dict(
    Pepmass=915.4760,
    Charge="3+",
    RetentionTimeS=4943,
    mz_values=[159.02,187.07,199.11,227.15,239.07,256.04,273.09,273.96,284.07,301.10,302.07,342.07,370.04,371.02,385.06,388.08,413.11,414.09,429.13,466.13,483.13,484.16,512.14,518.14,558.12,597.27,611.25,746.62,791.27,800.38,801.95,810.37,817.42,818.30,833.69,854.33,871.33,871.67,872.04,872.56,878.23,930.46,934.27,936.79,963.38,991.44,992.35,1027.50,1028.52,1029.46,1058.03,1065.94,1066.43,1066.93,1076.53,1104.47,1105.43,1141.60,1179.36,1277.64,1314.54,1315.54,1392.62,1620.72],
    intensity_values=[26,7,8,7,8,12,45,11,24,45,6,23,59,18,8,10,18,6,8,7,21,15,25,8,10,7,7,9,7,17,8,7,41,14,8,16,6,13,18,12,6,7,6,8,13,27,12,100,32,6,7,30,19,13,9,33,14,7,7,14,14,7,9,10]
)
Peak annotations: 518.14 (y4), 817.42 (y7), 930.46 (y8), 1027.50 (y9), 1277.64 (y11), 1392.62 (y12), 810.37 (y14++), 1065.94 (y19++), 1179.36 (y21++), 301.10 (b2), 388.08 (b3), 800.38 (y7-NH3), 284.07 (b2-NH3), 370.04 (b3-H2O), 483.13 (b4-H2O), 273.09 (a2), 159.02 (imm W), 371.02 (b3-H2O 13C), 818.30 (y7 13C), 1028.52 (y9 13C)
Top candidate: NWSLLPEDAVVQDHIPLPTTEELK
Est. probability: 90%
Next best: none in contention
Modified residues: none
Monoisotopic mass: 2743.4069 Da
Precursor error: -0.3 ppm
Bonds covered: 10 of 23
Measured neutral mass: 2743.406 Da

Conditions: Cleaved with trypsin. For these spectra the fragmentation method was HCD. The fragment scans are low resolution (about ±0.5 m/z).